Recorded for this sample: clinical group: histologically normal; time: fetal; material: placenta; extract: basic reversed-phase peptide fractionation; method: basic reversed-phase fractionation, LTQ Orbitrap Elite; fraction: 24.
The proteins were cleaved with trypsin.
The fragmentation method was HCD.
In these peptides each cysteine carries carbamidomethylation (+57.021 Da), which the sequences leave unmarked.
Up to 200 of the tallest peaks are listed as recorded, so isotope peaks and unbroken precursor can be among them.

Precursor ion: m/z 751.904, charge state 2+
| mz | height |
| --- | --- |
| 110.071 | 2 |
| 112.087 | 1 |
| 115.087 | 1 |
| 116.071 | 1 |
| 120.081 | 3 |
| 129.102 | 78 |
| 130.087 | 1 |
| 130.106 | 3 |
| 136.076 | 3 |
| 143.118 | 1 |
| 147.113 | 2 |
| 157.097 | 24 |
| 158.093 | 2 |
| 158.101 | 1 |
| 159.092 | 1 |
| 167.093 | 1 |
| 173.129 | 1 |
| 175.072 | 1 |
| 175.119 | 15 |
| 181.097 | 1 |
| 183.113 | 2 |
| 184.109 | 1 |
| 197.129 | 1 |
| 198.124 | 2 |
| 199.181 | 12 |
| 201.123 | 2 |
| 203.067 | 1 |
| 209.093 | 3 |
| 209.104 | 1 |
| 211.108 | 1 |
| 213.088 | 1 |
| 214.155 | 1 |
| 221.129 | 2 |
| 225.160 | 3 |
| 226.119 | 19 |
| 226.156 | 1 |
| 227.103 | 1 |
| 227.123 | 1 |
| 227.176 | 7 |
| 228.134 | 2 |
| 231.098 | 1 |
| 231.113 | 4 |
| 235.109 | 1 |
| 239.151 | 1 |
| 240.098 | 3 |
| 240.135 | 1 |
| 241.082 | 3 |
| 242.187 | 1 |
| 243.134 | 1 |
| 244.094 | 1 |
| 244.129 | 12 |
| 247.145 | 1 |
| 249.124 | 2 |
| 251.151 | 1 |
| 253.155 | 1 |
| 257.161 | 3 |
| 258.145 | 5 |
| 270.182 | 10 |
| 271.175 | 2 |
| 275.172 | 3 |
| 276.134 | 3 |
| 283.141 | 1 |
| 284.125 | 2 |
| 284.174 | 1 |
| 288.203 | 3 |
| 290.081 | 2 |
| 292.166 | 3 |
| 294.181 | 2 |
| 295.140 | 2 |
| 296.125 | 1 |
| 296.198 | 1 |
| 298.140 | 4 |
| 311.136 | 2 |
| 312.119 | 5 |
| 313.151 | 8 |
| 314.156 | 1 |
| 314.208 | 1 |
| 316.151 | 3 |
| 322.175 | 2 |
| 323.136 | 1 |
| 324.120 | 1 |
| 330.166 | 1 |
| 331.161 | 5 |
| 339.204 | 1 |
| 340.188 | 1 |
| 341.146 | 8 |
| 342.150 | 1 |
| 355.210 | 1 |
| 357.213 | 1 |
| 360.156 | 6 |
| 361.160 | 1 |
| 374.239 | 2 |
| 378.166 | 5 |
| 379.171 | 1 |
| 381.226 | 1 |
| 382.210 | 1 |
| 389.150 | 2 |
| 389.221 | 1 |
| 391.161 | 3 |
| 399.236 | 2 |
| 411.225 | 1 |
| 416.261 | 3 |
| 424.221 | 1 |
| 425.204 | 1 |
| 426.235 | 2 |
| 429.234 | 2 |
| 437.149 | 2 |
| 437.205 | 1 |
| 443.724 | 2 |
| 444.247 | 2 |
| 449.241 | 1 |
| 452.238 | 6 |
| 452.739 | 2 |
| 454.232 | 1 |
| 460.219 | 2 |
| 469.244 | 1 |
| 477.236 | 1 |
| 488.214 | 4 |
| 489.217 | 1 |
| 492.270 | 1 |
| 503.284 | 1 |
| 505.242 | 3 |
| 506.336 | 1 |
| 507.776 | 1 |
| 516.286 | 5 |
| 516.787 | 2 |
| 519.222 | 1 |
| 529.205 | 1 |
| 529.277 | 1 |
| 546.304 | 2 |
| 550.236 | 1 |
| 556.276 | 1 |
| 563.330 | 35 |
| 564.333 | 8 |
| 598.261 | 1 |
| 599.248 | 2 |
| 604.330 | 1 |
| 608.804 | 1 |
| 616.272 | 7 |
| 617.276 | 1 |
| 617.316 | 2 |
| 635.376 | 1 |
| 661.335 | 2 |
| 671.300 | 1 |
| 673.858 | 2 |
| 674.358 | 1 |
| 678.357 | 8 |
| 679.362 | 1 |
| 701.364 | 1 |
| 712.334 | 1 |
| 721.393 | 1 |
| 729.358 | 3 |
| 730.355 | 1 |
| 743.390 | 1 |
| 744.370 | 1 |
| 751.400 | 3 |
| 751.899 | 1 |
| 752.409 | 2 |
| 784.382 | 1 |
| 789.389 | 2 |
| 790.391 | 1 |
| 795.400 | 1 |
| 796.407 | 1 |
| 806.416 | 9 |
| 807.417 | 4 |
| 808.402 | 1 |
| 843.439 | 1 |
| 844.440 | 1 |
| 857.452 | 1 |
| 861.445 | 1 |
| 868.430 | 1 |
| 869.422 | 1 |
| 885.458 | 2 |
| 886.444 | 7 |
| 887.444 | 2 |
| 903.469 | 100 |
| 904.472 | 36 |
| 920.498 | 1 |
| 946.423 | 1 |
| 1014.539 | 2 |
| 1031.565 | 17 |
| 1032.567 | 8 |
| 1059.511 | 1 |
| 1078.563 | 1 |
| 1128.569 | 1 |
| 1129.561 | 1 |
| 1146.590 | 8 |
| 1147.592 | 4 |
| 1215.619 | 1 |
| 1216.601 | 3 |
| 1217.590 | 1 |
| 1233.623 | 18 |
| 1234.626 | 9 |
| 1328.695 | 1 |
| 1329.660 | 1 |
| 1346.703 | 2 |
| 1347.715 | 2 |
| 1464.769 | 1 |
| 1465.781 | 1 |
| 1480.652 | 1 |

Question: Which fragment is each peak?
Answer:
| m/z | ion |
|---|---|
| 903.469 | y7 |
| 129.102 | a1 |
| 904.472 | y7 isotope |
| 563.330 | y4 |
| 157.097 | b1 |
| 226.119 | internal PQ |
| 1233.623 | y10 |
| 1031.565 | y8 |
| 175.119 | y1 |
| 244.129 | internal DK |
| 270.182 | b2 |
| 1234.626 | y10 isotope |
| 806.416 | y6 |
| 1032.567 | y8 isotope |
| 678.357 | y5 |
| 1146.590 | y9 |
| 341.146 | internal PQD |
| 313.151 | internal SDK-H2O |
| 564.333 | y4 isotope |
| 616.272 | internal PQDFQ |
| 886.444 | y7-NH3 |
| 452.238 | y7++ |
| 331.161 | internal SDK |
| 516.286 | y8++ |
| 807.417 | y6 isotope |
| 298.140 | internal LSD-H2O |
| 488.214 | internal PQDF |
| 1147.592 | y9 isotope |
| 120.081 | immonium F |
| 416.261 | y3 |
| 316.151 | internal LSD |
| 1216.601 | y10-NH3 |
| 130.106 | a1 isotope |
| 288.203 | y2 |
| 729.358 | internal PQDFQI |
| 391.161 | internal QDF |
| 276.134 | internal FQ |
| 887.444 | y7-NH3 isotope |
| 201.123 | internal LS |
| 789.389 | y6-NH3 |
| 198.124 | internal PQ-CO |
| 452.739 | y7++ isotope |
| 516.787 | y8++ isotope |
| 271.175 | y2-NH3 |
| 885.458 | y7-H2O |
| 617.316 | y10++ |
| 1347.715 | y11 isotope |
| 1014.539 | y8-NH3 |
| 158.093 | y1-NH3 |
| 399.236 | y3-NH3 |
| 183.113 | internal LS-H2O |
| 673.858 | y11++ |
| 443.724 | y7-NH3++ |
| 546.304 | y4-NH3 |
| 1346.703 | y11 |
| 661.335 | y5-NH3 |
| 444.247 | internal LSDK |
| 679.362 | y5 isotope |
| 173.129 | internal LS-CO |
| 357.213 | b3 |
| 244.094 | internal QD |
| 175.072 | internal SD-CO |
| 674.358 | y11++ isotope |
| 507.776 | y8-NH3++ |
| 226.156 | internal KP |
| 339.204 | b3-H2O |
| 203.067 | internal SD |
| 158.101 | b1 isotope |
| 617.276 | internal PQDFQ isotope |
| 227.123 | internal PQ isotope |
| 342.150 | internal PQD isotope |
| 112.087 | immonium R-NH3 |
| 790.391 | y6-NH3 isotope |
| 1129.561 | y9-NH3 |
| 489.217 | internal PQDF isotope |
| 242.187 | a2 |
| 519.222 | internal QDFQ |
| 389.221 | internal FQI |
| 454.232 | b4-H2O |
| 314.156 | internal SDK-H2O isotope |
| 730.355 | internal PQDFQI isotope |
| 751.899 | parent++ |
| 608.804 | y10-NH3++ |
| 1328.695 | b11 |
| 469.244 | internal DKPQ |
| 743.390 | parent-NH3++ |

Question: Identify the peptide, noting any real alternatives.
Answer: (+43.01)-LLSDKPQDFQIR (confidence 0.99)